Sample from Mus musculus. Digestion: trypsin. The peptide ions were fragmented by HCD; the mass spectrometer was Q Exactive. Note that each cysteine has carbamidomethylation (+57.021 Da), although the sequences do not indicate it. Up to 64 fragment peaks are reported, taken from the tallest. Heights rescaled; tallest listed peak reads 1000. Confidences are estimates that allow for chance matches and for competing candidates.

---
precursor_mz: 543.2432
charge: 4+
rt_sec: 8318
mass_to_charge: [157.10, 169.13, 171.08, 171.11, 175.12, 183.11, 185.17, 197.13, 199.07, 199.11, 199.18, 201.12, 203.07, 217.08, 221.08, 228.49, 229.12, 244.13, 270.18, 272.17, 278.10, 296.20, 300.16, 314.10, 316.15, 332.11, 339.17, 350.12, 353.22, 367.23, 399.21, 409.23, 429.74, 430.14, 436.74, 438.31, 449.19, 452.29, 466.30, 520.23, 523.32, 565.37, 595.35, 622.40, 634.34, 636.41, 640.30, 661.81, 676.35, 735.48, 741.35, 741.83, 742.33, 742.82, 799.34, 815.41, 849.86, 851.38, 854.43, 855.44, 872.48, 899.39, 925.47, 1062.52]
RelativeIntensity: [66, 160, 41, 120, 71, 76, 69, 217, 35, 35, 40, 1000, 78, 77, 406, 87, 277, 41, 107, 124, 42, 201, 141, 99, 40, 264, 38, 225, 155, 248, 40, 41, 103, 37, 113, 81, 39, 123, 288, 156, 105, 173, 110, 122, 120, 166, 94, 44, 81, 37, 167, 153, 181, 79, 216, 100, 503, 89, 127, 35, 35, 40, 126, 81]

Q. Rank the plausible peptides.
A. DLSGVTDCMEHALTACHPR
Posterior probability: 0.99

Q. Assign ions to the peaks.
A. y1 at 175.12, a2 at 201.12, b2 at 229.12, int(SGV) at 244.13, y2 at 272.17, b3 at 316.15, y3 at 409.23, y5 at 640.30, y11++ at 661.81, y6 at 741.35, y12++ at 741.83, y12++ isotope at 742.33, y13++ at 799.34, y14++ at 849.86, y7 at 854.43, y15++ at 899.39, y8 at 925.47, y9 at 1062.52

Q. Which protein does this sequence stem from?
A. Retinol dehydrogenase 16 (Rdh16, O54909), residues 260 to 278.

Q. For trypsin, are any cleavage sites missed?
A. None present.

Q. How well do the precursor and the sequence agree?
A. The calculated m/z equals 543.2423; accordingly, the error equals +1.6 ppm.

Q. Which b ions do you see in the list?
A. b2 and b3.